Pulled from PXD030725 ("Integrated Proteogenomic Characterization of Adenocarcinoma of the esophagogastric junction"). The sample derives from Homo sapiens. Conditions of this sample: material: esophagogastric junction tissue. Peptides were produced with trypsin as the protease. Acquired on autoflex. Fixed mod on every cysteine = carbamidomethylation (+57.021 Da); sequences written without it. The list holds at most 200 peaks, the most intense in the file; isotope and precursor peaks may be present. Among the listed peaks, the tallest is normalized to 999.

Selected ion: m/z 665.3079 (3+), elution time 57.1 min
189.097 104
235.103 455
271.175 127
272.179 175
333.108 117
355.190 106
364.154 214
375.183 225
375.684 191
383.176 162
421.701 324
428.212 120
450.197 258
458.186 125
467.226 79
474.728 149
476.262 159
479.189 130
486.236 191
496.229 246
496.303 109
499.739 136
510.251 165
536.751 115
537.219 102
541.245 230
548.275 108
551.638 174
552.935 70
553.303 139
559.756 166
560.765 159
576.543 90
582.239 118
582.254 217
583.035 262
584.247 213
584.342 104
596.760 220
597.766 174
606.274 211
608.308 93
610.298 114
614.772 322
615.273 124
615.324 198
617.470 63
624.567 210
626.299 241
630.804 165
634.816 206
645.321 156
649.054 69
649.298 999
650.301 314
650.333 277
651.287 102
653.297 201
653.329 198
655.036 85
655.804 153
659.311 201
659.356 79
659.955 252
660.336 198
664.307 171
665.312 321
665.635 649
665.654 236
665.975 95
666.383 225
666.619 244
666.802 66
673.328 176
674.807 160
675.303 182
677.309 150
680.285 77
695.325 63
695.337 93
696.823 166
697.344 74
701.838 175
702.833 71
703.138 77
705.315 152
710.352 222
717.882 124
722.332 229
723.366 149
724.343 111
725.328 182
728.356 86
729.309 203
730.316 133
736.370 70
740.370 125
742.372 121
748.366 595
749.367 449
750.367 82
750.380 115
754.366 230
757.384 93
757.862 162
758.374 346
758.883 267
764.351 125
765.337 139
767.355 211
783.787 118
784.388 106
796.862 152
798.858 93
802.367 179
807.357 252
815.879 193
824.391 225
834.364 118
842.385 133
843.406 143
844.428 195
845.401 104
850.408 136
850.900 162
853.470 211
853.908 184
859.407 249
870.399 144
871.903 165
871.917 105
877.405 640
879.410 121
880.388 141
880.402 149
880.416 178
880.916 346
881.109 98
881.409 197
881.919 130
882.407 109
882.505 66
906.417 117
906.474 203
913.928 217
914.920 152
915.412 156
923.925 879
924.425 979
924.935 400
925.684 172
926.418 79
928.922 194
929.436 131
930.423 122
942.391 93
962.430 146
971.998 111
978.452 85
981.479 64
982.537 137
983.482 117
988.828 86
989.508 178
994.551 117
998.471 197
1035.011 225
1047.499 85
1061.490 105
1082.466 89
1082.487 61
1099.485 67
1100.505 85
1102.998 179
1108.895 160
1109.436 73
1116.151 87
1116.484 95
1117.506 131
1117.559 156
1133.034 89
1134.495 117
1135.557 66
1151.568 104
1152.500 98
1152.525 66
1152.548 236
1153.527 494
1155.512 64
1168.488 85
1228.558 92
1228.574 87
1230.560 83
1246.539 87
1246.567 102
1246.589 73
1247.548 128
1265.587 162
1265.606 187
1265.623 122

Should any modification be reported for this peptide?
None to report.

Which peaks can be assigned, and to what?
649.298	y5+
924.425	y16++ 13C
923.925	y16++
877.405	y7+
748.366	y6+
235.103	b2+
749.367	y6+ 13C
758.374	y13++
880.916	y15++ 13C
421.701	b7++
614.772	b11-H2O++
665.312	precursor+++
650.301	y5+ 13C
758.883	y13++ 13C
859.407	y7-H2O+
824.391	b7-H2O+
364.154	b3+
729.309	b6+
659.311	precursor-H2O+++
998.471	b9-H2O+
815.879	y14++
1265.606	y11+
880.416	y15++
673.328	b12++
701.838	y12++
871.903	y15-NH3++
914.920	y16-H2O++
499.739	b9-H2O++
730.316	b6+ 13C
929.436	b8+
1117.506	b10+
271.175	y2-NH3+
615.273	b11-H2O++ 13C
1134.495	y10-H2O+
1246.567	b11+
1228.558	b11-H2O+
978.452	y8+
750.367	y6+ 13C2
1099.485	b10-H2O+
1152.525	y10+

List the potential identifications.
1. FSEDLHLSSTEVDDMIR (prob. 99%)

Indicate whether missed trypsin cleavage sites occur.
None present.

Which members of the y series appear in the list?
y5, y6, y7, y8, y10, y11, y12, y13, y14, y15 and y16.